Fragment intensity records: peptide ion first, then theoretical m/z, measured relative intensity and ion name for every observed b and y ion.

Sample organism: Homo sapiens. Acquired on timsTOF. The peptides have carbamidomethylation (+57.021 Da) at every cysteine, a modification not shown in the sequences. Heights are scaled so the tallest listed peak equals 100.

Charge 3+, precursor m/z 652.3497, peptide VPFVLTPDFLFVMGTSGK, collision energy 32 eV
204.134 17 y2
344.197 83 b3
449.235 58 y5
556.349 39 b5
580.276 82 y6
679.344 56 y7
826.413 61 y8
1016.545 35 b9
1129.629 52 b10
1276.698 100 b11

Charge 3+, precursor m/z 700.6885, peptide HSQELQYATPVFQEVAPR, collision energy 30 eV
343.209 60 y3
442.277 61 y4
443.706 61 b7++
521.788 94 y9++
529.749 100 b9++
571.320 37 y5
572.311 25 y10++
595.283 28 b5
699.378 61 y6
723.342 28 b6
846.447 51 y7
886.405 26 b7
945.515 55 y8
957.442 22 b8
1042.568 32 y9
1058.490 41 b9
1143.616 41 y10
1214.653 36 y11
1254.611 31 b11

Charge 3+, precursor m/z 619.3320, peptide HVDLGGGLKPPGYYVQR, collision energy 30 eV
237.135 36 b2
352.162 42 b3
402.246 43 y3
465.246 47 b4
487.775 57 b10++
490.253 100 y8++
536.301 51 b11++
554.301 50 y9++
565.309 39 y4
579.289 38 b6
636.310 32 b7
749.394 57 b8
777.409 33 b15++
810.431 41 y15++
859.965 43 y16++
882.447 74 y7
979.500 20 y8

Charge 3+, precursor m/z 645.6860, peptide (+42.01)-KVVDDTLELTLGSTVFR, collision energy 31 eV
390.224 71 y7++
599.304 85 b5
618.353 57 y11++
668.877 100 y12++
707.377 52 b13++
726.391 57 y13++

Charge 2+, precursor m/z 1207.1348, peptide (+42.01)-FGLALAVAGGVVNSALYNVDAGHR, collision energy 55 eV
312.178 88 y2
360.192 99 b3
431.229 74 b4
440.236 49 y4
544.313 63 b5
615.350 77 b6
714.419 53 b7
768.375 41 y7
785.456 60 b8
842.477 22 b9
931.438 100 y8
1115.559 38 y10
1415.703 50 y13
1628.814 33 y16

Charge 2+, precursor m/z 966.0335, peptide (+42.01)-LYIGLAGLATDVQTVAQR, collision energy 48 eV
303.178 35 y2
319.165 100 b2
374.215 38 y3
432.249 42 b3
473.283 26 y4
489.271 54 b4
574.331 22 y5
602.355 70 b5
673.392 93 b6
702.389 22 y6
730.413 59 b7
801.458 11 y7
843.497 53 b8
914.535 23 b9
916.485 32 y8
1015.582 22 b10
1017.532 17 y9
1088.569 28 y10
1130.609 11 b11
1201.654 27 y11
1258.675 30 y12
1329.712 21 y13
1442.796 19 y14
1499.818 14 y15
1612.902 11 y16

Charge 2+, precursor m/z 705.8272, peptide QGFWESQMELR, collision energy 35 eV
288.203 25 y2
333.156 24 b3
417.246 38 y3
519.235 25 b4
548.286 21 y4
648.278 20 b5
676.345 17 y5
763.377 100 y6
863.368 22 b7
892.419 36 y7
994.409 14 b8
1078.499 32 y8
1123.451 16 b9
1225.567 18 y9
1282.589 14 y10

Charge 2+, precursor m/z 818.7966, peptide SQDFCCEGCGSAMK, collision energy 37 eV
216.098 47 b2
278.153 53 y2
331.125 49 b3
349.190 30 y3
436.222 61 y4
478.193 29 b4
493.244 47 y5
638.224 18 b5
653.275 26 y6
710.296 54 y7
798.255 25 b6
839.339 24 y8
927.297 32 b7
999.369 61 y9
1144.349 44 b9
1159.400 100 y10
1201.371 34 b10
1288.403 31 b11
1306.468 67 y11
1421.495 28 y12
1490.480 26 b13